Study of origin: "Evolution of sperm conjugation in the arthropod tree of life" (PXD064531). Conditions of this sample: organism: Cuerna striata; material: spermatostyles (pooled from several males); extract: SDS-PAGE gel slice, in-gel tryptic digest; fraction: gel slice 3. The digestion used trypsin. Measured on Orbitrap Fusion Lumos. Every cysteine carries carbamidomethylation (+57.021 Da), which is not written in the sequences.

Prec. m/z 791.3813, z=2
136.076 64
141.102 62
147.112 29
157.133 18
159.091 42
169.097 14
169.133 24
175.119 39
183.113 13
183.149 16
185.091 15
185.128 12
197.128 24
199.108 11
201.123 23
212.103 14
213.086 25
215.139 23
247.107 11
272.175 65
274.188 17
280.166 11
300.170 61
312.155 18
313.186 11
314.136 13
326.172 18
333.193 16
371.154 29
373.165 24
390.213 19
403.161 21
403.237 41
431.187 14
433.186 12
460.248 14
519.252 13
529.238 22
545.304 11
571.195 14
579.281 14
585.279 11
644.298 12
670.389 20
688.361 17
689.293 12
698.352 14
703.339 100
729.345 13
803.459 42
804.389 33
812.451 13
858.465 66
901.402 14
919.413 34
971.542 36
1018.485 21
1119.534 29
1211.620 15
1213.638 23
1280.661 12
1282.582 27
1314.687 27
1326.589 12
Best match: LWYTVDTPSEGWK
Conf.: 99%
Could also be: none found
Modifications: none
Formula: C75H104N16O22
Precursor error: -1.9 ppm
Matched intensity: 39%
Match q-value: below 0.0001
Precursor neutral mass: 1580.748 Da
Order taken from the database: L1-W2, P8-S9
Peak identities:
136.08	Imm-Y
147.11	y1
159.09	Imm-W
272.18	a2
300.17	b2
314.14	DTP internal
333.19	y2
371.15	PSEG internal
390.21	y3
519.25	y4
703.34	y6
804.39	y7
901.40	y8-H2O
919.41	y8
1018.49	y9
1119.53	y10
1282.58	y11